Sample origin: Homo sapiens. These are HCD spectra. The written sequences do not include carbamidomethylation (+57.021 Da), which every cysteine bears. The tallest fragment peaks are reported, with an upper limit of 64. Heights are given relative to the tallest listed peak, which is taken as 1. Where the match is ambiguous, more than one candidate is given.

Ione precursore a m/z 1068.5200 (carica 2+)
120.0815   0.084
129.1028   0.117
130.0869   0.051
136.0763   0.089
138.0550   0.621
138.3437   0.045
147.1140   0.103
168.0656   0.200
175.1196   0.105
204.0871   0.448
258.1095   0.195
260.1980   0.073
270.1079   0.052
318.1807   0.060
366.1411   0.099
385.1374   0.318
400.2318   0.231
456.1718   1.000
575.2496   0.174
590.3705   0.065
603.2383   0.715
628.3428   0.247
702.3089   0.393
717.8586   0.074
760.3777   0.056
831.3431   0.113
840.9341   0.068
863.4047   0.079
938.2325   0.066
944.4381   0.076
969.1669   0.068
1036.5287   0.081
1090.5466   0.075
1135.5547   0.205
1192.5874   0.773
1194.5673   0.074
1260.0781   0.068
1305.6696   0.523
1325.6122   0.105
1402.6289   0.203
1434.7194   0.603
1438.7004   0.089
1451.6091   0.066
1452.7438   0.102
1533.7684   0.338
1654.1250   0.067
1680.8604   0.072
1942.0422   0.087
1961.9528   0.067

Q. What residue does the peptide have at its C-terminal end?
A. Lysine, i.e. K.

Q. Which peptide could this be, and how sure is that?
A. (pyro)-QSGEAFVELGSEDDVKMALK [90%]

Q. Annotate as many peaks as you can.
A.
  147.1140 y1+
  260.1980 y2+
  590.3705 y5+
  1135.5547 y10+
  1192.5874 y11+
  1305.6696 y12+
  1434.7194 y13+
  717.8586 y13++
  1533.7684 y14+
  1680.8604 y15+
  840.9341 y15++
  385.1374 b4+
  456.1718 b5+
  603.2383 b6+
  702.3089 b7+
  831.3431 b8+
  944.4381 b9+
  129.1028 y1-H2O+
  130.0869 y1-NH3+
  575.2496 a6+
  258.1095 int(GEA)
  318.1807 int(AFV)
  120.0815 imm(F)

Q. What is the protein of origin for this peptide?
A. Heterogeneous nuclear ribonucleoprotein F (HNRNPF, P52597), residues 53 to 72.

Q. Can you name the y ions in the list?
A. y1, y2, y5, y10, y11, y12, y13, y14 and y15.